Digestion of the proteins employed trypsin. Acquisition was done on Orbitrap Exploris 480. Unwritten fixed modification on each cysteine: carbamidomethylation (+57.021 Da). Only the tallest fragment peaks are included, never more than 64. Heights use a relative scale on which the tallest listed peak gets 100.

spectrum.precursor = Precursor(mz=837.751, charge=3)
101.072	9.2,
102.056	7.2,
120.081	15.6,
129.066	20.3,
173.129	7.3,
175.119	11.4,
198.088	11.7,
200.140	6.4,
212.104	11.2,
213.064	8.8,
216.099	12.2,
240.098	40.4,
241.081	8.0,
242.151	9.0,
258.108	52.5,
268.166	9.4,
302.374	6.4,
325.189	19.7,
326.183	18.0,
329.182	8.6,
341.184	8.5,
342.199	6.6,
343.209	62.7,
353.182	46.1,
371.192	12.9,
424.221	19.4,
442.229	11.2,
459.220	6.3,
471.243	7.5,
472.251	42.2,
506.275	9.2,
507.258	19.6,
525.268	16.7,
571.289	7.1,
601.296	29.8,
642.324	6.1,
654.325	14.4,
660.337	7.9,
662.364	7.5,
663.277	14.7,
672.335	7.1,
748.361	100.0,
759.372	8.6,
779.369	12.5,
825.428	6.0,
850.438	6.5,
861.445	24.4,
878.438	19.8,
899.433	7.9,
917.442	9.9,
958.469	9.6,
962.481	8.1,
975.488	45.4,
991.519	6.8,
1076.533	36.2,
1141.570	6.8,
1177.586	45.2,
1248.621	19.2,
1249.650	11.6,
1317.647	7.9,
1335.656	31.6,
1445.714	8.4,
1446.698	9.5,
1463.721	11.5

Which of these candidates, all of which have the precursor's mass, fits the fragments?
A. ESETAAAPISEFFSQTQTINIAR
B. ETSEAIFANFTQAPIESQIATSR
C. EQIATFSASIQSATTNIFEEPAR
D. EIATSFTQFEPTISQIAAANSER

C, sequence EQIATFSASIQSATTNIFEEPAR. How many b and y ions match? 1 for A, 1 for B, 15 for C and 2 for D.

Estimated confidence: near certain
Assignments: {"imm(Q)": 101.072, "a1": 102.056, "imm(F)": 120.081, "y1": 175.119, "int(QS-H2O)": 198.088, "int(QS)": 216.099, "b2-H2O": 240.098, "b2-NH3": 241.081, "int(QI)": 242.151, "b2": 258.108, "y3-NH3": 326.183, "int(SIQ)": 329.182, "y3": 343.209, "b3-H2O": 353.182, "b3": 371.192, "b4-H2O": 424.221, "b4": 442.229, "y4": 472.251, "b5-H2O": 525.268, "y5": 601.296, "b6-H2O": 672.335, "y6": 748.361, "b7-H2O": 759.372, "y7": 861.445, "b9-H2O": 917.442, "y8-NH3": 958.469, "y8": 975.488, "y9": 1076.533, "y10": 1177.586, "y11": 1248.621, "y12": 1335.656, "y13": 1463.721}